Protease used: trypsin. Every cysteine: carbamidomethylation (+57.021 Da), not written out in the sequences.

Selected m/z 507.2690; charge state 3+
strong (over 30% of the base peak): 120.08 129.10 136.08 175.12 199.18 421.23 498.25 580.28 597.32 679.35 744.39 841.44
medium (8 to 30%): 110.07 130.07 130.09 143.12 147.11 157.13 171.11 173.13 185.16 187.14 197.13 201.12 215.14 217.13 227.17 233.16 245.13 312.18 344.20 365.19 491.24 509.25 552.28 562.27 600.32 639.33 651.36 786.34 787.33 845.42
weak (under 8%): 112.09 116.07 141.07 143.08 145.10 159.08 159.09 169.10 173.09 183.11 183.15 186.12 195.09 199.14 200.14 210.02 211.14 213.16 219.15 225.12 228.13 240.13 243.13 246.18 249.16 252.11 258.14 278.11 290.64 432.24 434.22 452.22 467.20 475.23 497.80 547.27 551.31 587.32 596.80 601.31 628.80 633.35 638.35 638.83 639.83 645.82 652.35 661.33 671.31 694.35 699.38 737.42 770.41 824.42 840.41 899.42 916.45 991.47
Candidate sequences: {"HGGISGAVPFVWHR": 0.99}
Mods: none | Bond coverage: 12 of 13 | Precursor neutral mass: 1518.785 Da | Order taken from the database: H1-G2
Identified fragments: 110.07 -> immonium H; 112.09 -> immonium R-NH3; 120.08 -> immonium F; 143.12 -> internal-GI-CO; 159.09 -> immonium W; 171.11 -> internal-GI; 173.13 -> internal-IS-CO; 175.12 -> y1; 183.11 -> internal-IS-H2O; 195.09 -> b2; 197.13 -> internal-VP; 201.12 -> internal-IS; 217.13 -> internal-PF-CO; 228.13 -> internal-GGI; 240.13 -> internal-GIS-H2O; 245.13 -> internal-PF; 252.11 -> b3; 258.14 -> internal-GIS; 290.64 -> b7^2; 312.18 -> y2; 344.20 -> internal-VPF; 365.19 -> b4; 421.23 -> y6^2; 434.22 -> b5-H2O; 452.22 -> b5; 491.24 -> b6-H2O; 498.25 -> y3; 509.25 -> b6; 552.28 -> a7; 562.27 -> b7-H2O; 580.28 -> b7; 597.32 -> y4; 679.35 -> b8; 744.39 -> y5; 824.42 -> y6-NH3; 841.44 -> y6